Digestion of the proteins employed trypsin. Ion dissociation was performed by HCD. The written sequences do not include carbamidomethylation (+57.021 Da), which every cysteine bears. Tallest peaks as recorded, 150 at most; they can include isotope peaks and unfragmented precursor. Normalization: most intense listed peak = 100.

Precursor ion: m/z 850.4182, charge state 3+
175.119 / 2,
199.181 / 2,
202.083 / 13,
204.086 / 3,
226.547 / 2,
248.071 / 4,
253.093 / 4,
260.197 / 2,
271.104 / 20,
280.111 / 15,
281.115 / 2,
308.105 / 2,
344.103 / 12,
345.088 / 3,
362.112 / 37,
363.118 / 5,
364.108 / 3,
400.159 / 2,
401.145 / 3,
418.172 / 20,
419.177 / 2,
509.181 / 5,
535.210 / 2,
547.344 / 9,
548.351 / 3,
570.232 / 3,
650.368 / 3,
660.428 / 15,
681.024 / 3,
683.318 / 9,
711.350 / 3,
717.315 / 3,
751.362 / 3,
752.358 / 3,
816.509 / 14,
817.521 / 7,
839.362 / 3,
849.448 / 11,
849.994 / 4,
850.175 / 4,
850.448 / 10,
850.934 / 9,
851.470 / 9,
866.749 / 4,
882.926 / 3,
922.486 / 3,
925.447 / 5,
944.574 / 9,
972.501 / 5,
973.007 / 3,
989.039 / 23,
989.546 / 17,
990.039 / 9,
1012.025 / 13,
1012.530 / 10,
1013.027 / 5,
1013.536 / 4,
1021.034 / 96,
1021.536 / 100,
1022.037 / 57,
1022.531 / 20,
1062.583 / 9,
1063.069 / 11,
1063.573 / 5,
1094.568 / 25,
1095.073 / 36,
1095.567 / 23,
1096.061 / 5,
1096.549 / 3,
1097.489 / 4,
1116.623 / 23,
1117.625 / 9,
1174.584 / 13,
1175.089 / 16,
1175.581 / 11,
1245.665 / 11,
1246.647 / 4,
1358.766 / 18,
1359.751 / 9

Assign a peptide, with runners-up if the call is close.
NSCFPTSM(ox)HILEGDQGVISSLLK
Assignment confidence: 0.99

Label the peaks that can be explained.
1021.536 is y19^2 13C; 1021.034 is y19^2; 1022.037 is y19^2 13C2; 362.112 is b3; 1095.073 is y20^2 13C; 1094.568 is y20^2; 1095.567 is y20^2 13C2; 1116.623 is y11; 989.039 is y19-64^2; 1022.531 is y19^2 13C3; 989.546 is y19-64^2 13C; 1175.089 is y21^2 13C; 660.428 is y6; 280.111 is CF-28 internal; 202.083 is b2; 1174.584 is y21^2; 1012.025 is y19-18^2; 344.103 is b3-18; 1245.665 is y12; 1175.581 is y21^2 13C2; 1012.530 is y19-18^2 13C; 547.344 is y5; 1117.625 is y11 13C; 683.318 is PTSM(ox)HI internal; 944.574 is y9; 990.039 is y19-64^2 13C2; 972.501 is y18^2; 509.181 is b4; 363.118 is b3 13C; 1013.027 is y19-18^2 13C2; 1096.061 is y20^2 13C3; 248.071 is SC internal; 1013.536 is y19-18^2 13C3; 717.315 is b12^2; 973.007 is y18^2 13C; 345.088 is b3-17; 548.351 is y5 13C; 570.232 is PTSM(ox)H internal; 308.105 is CF internal; 260.197 is y2; 281.115 is CF-28 internal 13C